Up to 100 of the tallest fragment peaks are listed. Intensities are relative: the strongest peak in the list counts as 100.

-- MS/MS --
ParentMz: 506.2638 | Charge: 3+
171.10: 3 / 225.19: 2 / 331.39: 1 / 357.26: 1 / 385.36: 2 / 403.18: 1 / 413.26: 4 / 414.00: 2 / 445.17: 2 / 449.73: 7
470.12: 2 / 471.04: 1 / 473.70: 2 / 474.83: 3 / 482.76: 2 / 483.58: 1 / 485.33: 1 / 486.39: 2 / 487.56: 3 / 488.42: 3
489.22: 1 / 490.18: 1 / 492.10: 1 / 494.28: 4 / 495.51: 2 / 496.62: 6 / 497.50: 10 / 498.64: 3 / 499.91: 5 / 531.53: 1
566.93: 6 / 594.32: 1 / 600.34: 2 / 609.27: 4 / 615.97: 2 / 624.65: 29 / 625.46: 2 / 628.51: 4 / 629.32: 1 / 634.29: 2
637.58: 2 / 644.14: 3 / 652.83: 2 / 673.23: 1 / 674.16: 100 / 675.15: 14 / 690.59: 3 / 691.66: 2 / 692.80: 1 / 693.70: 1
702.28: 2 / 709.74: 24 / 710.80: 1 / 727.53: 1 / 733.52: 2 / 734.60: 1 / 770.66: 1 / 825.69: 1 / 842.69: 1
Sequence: VAVDDQVENFKPR
Estimated confidence: high, 99%
PTMs: none
Molecular formula: C66H105N19O22
Calculated monoisotopic mass: 1515.7682 Da
Precursor error: +0.9 ppm
Intensity explained: 59%
Backbone bonds with an ion: 5 of 12
Observed mass: 1515.770 Da
Ions assigned: b2 171.10, b4 385.36, y11+++ 449.73, y9++ 566.93, y10++ 624.65, b6 628.51, b6 iso1 629.32, y11++ 674.16, y12++ 709.74

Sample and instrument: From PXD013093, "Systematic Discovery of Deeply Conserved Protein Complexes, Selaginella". The biological source of the sample is Selaginella moellendorffii. The sample: run type: fraction series; material: green tissue; extract: native protein extract, size exclusion chromatography; fraction: SEC fraction 12. Proteins were subjected to digestion with trypsin. The instrument was Orbitrap Fusion Lumos. MS2 resolution: low (0.5 m/z tolerance).